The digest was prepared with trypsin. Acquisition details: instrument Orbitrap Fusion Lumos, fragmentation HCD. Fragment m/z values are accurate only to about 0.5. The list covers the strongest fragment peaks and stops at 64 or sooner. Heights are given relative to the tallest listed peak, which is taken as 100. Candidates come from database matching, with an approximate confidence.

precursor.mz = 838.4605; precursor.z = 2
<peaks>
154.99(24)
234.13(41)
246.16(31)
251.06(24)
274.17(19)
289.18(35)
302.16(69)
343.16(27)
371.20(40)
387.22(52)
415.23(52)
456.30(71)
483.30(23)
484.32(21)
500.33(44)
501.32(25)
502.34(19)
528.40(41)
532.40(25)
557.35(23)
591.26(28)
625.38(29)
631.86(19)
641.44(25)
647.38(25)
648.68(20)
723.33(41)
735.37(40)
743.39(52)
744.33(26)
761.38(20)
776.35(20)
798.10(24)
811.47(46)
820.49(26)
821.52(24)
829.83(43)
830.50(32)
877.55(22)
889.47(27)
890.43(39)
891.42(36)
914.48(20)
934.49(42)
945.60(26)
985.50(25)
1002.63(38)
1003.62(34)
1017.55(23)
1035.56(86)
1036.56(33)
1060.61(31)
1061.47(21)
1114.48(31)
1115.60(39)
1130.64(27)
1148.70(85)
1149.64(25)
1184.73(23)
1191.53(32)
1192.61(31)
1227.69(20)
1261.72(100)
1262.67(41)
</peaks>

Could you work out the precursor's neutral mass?
By the relation M = (m/z − 1.00728) × 2, M is 1674.906 Da.

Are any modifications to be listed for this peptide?
Modifications to report: none.

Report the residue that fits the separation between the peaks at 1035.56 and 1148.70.
A gap of 113.14 fits leucine or isoleucine (L/I), residue mass 113.08.

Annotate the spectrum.
625.38: y5 | 877.55: y7 | 934.49: y8 | 1035.56: y9 | 1148.70: y10 | 1261.72: y11 | 761.38: y13++ | 154.99: b2 | 302.16: b3 | 415.23: b4 | 528.40: b5 | 641.44: b6 | 1017.55: y9-H2O | 1130.64: y10-H2O | 274.17: a3 | 387.22: a4 | 500.33: a5 | 829.83: precursor-H2O++ | 1036.56: y9 isotope | 1149.64: y10 isotope | 1262.67: y11 isotope

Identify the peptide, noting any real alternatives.
GPFIIITGHDLHDLK
How sure: 99%

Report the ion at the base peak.
Peak m/z 1261.72 -> y11: the last 11 residues (IITGHDLHDLK), charge 1+.

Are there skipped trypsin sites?
No, none.